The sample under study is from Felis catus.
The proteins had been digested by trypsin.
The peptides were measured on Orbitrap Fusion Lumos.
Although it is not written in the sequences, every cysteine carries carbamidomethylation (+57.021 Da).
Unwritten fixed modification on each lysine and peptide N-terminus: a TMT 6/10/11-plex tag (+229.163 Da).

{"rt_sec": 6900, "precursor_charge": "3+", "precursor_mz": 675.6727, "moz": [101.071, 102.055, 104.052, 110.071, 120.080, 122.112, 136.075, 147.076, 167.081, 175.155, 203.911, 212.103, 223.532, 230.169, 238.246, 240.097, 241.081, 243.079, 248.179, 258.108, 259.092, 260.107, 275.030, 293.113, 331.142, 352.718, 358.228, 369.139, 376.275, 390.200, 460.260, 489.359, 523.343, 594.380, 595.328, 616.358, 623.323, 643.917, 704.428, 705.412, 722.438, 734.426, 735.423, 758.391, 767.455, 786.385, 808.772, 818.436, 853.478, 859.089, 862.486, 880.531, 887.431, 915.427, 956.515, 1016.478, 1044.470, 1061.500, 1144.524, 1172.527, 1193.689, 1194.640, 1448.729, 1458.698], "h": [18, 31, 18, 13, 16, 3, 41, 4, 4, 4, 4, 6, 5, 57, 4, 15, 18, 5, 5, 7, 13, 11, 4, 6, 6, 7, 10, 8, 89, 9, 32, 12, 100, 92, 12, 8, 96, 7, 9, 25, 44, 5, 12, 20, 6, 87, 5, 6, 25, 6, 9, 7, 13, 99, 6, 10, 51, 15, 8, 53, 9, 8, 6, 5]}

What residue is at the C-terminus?
K, lysine.

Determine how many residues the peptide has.
A total of 12 residues.

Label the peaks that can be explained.
376.275	y1+
523.343	y2+
594.380	y3+
722.438	y4+
853.478	y5+
460.260	b2+
623.323	b3+
786.385	b4+
915.427	b5+
1044.470	b6+
1172.527	b7+
704.428	y4-H2O+
705.412	y4-NH3+
595.328	a3+
758.391	a4+
887.431	a5+
1016.478	a6+
240.097	internal-EQ-H2O
241.081	internal-EE-H2O
258.108	internal-EQ
259.092	internal-EE
260.107	internal-QM
293.113	internal-EY
331.142	internal-MQA
101.071	immonium Q
102.055	immonium E
104.052	immonium M
120.080	immonium F
136.075	immonium Y
230.169	tag ion

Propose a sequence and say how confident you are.
TEYYEEQMQAFK (0.99)

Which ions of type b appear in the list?
b2, b3, b4, b5, b6 and b7.

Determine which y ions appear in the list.
y1, y2, y3, y4 and y5.

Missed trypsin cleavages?
It has none.